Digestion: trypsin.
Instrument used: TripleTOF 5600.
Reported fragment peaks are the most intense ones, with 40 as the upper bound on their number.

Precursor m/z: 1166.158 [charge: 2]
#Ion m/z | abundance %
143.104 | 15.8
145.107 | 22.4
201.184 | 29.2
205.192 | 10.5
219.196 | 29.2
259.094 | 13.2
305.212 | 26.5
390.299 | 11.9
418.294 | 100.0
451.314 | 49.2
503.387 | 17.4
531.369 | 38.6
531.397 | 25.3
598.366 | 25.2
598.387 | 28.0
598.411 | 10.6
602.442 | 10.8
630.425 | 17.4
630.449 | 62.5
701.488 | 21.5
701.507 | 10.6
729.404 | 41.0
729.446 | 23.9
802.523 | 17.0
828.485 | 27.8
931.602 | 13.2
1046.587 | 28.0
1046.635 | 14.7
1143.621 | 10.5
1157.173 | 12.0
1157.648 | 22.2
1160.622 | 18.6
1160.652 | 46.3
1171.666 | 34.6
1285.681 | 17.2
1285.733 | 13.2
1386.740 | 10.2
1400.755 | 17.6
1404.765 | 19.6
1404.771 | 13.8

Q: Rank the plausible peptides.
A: (itraq8)-LLVATEDNPFVVMFK(itraq8) (confident, 99%)

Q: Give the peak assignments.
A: 305.212 whole tag | 390.299 a1 | 418.294 b1 | 451.314 y1 | 503.387 a2 | 598.387 y2 | 602.442 a3 | 630.449 b3 | 701.488 b4 | 802.523 b5 | 828.485 y4 | 1046.587 b7 | 1143.621 b8-NH3 | 1157.173 precursor-H2O(2+) | 1157.648 precursor-NH3(2+) | 1160.652 b8 | 1171.666 y7 | 1285.733 y8 | 1386.740 b10-H2O | 1400.755 y9 | 1404.765 b10

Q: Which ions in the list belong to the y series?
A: y1, y2, y4, y7, y8 and y9.

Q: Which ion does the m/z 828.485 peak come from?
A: You are looking at y4 at m/z 828.485, which corresponds to the last 4 residues (VMFK), charge 1+.